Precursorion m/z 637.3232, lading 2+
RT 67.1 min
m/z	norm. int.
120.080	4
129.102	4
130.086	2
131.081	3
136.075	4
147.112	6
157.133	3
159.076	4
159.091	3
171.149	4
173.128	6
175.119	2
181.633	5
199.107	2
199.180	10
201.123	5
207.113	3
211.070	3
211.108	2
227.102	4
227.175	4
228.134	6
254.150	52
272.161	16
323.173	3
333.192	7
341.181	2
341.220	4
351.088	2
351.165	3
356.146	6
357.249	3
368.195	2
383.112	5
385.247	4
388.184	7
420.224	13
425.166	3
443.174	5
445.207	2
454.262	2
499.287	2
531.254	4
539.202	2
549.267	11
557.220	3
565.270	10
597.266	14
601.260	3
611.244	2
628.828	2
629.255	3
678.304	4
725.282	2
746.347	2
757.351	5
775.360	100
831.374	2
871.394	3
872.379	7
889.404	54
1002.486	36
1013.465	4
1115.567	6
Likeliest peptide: ASILNPEESWK
ID confidence: firm, 99%
Runners-up: none in contention
Modifications: none
Error: -2.5 ppm
Explained intensity: 81%
Cleavages seen: 9 of 10
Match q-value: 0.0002
Precursor neutral mass: 1272.632 Da
Residues the ladder does not order: A1-S2
Ions assigned:
147.112  y1 +K
333.192  y2 +W
420.224  y3 +S
549.267  y4 +E
678.304  y5 +E
775.360  y6 +P
388.184  y6^2
889.404  y7 +N
445.207  y7^2
1002.486  y8 +L
1115.567  y9 +I
159.076  b2 +AS
272.161  b3 +I
385.247  b4 +L
499.287  b5 +N
129.102  y1-H2O
130.086  y1-NH3
531.254  y4-H2O
757.351  y6-H2O
871.394  y7-H2O
872.379  y7-NH3
254.150  b3-H2O
131.081  a2
357.249  a4
173.128  int. SI-CO
199.107  int. PE-CO
199.180  int. IL-CO
201.123  int. SI
227.102  int. PE
227.175  int. IL
228.134  int. LN
341.220  int. ILN
356.146  int. PEE
443.174  int. PEES
629.255  int. PEESW
159.091  immonium W

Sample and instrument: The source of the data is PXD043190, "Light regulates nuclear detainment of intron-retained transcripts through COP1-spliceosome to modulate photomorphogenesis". Origin (species): Arabidopsis thaliana. Sample conditions: genotype: DCS3 overexpression (HA tag); treatment: immunoprecipitation bait DCS3 (HA tag). The protease used was trypsin. Acquisition: HCD on Orbitrap Fusion.